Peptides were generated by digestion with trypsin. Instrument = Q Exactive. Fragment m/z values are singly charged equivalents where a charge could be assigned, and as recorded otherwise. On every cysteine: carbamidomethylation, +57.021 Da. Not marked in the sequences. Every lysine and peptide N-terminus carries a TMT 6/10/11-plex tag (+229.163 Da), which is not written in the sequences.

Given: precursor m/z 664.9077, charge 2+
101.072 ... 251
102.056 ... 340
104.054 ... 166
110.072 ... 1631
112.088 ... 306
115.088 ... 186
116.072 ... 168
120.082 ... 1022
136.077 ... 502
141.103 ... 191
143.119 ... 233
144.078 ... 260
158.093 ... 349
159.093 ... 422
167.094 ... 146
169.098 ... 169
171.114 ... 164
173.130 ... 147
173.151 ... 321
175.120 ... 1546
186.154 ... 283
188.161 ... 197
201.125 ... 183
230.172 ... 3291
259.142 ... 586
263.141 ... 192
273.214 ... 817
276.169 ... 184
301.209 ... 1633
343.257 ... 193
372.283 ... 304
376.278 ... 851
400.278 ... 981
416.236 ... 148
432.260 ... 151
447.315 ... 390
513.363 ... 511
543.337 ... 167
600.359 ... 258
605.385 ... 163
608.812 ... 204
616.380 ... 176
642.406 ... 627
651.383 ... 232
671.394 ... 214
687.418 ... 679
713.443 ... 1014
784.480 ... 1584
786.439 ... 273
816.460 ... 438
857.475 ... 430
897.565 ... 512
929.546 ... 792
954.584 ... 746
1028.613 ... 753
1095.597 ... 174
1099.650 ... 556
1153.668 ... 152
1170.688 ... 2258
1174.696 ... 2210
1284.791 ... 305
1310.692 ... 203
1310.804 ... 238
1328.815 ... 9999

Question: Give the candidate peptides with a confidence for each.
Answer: AVLEAALGVTR
Reliability: 0.99

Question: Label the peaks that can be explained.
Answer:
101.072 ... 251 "?"
102.056 ... 340 "imm. E"
104.054 ... 166 "?"
110.072 ... 1631 "?"
112.088 ... 306 "imm. R-NH3"
115.088 ... 186 "?"
116.072 ... 168 "?"
120.082 ... 1022 "?"
136.077 ... 502 "?"
141.103 ... 191 "?"
143.119 ... 233 "?"
144.078 ... 260 "?"
158.093 ... 349 "y1-NH3"
159.093 ... 422 "?"
167.094 ... 146 "?"
169.098 ... 169 "?"
171.114 ... 164 "?"
173.130 ... 147 "?"
173.151 ... 321 "?"
175.120 ... 1546 "y1"
186.154 ... 283 "?"
188.161 ... 197 "?"
201.125 ... 183 "?"
230.172 ... 3291 "tag ion"
259.142 ... 586 "y2-NH3"
263.141 ... 192 "?"
273.214 ... 817 "a1"
276.169 ... 184 "y2"
301.209 ... 1633 "b1"
343.257 ... 193 "?"
372.283 ... 304 "a2"
376.278 ... 851 "?"
400.278 ... 981 "b2"
416.236 ... 148 "?"
432.260 ... 151 "y4"
447.315 ... 390 "?"
513.363 ... 511 "b3"
543.337 ... 167 "?"
600.359 ... 258 "?"
605.385 ... 163 "?"
608.812 ... 204 "?"
616.380 ... 176 "y6"
642.406 ... 627 "b4"
651.383 ... 232 "?"
671.394 ... 214 "?"
687.418 ... 679 "y7"
713.443 ... 1014 "b5"
784.480 ... 1584 "b6"
786.439 ... 273 "?"
816.460 ... 438 "y8"
857.475 ... 430 "?"
897.565 ... 512 "b7"
929.546 ... 792 "y9"
954.584 ... 746 "b8"
1028.613 ... 753 "y10"
1095.597 ... 174 "?"
1099.650 ... 556 "?"
1153.668 ... 152 "?"
1170.688 ... 2258 "?"
1174.696 ... 2210 "?"
1284.791 ... 305 "?"
1310.692 ... 203 "?"
1310.804 ... 238 "?"
1328.815 ... 9999 "prec"

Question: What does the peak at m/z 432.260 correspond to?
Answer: The peak at m/z 432.260 is y4: the last 4 residues (GVTR), charge 1+.

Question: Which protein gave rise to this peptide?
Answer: DNA-binding transcriptional regulator NtrC (ntrC, Q0K993), residues 478 to 488.

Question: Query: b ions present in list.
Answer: b1, b2, b3, b4, b5, b6, b7 and b8.

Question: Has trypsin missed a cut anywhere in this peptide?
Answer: No missed sites.